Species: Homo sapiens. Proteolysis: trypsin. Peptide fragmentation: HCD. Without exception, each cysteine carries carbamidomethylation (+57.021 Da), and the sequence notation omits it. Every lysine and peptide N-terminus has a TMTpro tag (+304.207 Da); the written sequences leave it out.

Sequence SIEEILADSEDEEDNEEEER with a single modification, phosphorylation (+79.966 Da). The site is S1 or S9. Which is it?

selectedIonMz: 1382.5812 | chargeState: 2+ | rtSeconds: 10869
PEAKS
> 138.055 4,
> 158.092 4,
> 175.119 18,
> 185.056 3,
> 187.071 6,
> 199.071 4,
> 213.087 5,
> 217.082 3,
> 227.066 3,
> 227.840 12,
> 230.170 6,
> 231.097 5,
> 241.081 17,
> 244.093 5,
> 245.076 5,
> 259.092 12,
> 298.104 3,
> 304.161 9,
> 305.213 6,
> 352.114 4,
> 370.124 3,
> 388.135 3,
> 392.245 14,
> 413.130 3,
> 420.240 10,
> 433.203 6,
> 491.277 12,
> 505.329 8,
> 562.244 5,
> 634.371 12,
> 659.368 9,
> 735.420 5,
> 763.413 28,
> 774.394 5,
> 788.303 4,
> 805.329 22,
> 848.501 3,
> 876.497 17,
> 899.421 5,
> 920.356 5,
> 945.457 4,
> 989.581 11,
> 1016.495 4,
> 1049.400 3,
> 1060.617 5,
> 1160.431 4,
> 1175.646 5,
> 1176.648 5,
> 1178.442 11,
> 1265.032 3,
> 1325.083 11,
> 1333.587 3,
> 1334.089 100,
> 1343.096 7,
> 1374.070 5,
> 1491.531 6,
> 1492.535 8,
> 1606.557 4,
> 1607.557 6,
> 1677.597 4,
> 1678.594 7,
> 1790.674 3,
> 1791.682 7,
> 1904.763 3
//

The site that agrees with b1 at 392.245, b4 at 763.413 and b5 at 876.497 is S9 and not S1. Modification site S9, peptide SIEEILADS(+79.97)EDEEDNEEEER.

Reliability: high, 99%
Fragment assignments:
y1-NH3	158.092
y1	175.119
y2	304.161
intact tag	305.213
internal-EEE-H2O	370.124
internal-EEE	388.135
b1	392.245
y3	433.203
b2	505.329
y4	562.244
b3	634.371
a4	735.420
b4	763.413
y6-NH3	788.303
y6	805.329
a5	848.501
b5	876.497
y7	920.356
b6	989.581
y8	1049.400
b7	1060.617
y9-H2O	1160.431
b8	1175.646
b8 iso1	1176.648
y9	1178.442
prec-H3PO4++	1333.587
prec-NH3++	1374.070
y12-H3PO4	1491.531
y12-H3PO4 iso1	1492.535
y13-H3PO4	1606.557
y13-H3PO4 iso1	1607.557
y14-H3PO4	1677.597
y14-H3PO4 iso1	1678.594
y15-H3PO4	1790.674
y15-H3PO4 iso1	1791.682